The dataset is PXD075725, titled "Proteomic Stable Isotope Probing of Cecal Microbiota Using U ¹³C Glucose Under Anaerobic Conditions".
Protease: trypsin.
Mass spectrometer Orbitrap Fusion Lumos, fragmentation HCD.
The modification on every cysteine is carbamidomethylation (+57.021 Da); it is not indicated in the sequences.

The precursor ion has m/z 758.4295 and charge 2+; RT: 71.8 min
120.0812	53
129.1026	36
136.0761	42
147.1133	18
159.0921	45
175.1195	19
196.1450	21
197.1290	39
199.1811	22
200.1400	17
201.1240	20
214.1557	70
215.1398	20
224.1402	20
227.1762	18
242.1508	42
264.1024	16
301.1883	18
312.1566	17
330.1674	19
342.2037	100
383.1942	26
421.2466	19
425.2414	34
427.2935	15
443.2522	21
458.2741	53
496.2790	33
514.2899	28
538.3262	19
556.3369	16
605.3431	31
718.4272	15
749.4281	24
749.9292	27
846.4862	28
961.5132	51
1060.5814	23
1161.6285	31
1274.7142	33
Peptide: QILTVDQLFPVSR (prob. 0.99)
Modified residues: none | Monoisotopic mass: 1514.8457 Da | Error: -0.8 ppm | Bonds covered: 9 of 12 | Neutral mass: 1514.844 Da | Stretches of unproven order: Q1-I2, P10-S12
Explained peaks:
120.0812	53 = imm F
129.1026	36 = ?
136.0761	42 = ?
147.1133	18 = ?
159.0921	45 = ?
175.1195	19 = y1
196.1450	21 = ?
197.1290	39 = PV internal
199.1811	22 = IL-CO internal
200.1400	17 = ?
201.1240	20 = TV internal
214.1557	70 = a2
215.1398	20 = LT internal
224.1402	20 = b2-H2O
227.1762	18 = IL internal
242.1508	42 = b2
264.1024	16 = ?
301.1883	18 = ?
312.1566	17 = ?
330.1674	19 = ?
342.2037	100 = ?
383.1942	26 = ?
421.2466	19 = ?
425.2414	34 = ?
427.2935	15 = ILTV internal
443.2522	21 = ?
458.2741	53 = y4
496.2790	33 = ?
514.2899	28 = ?
538.3262	19 = b5-NH3
556.3369	16 = ?
605.3431	31 = y5
718.4272	15 = y6
749.4281	24 = p-H2O(2+)
749.9292	27 = p-H2O(2+) 13C
846.4862	28 = y7
961.5132	51 = y8
1060.5814	23 = y9
1161.6285	31 = y10
1274.7142	33 = y11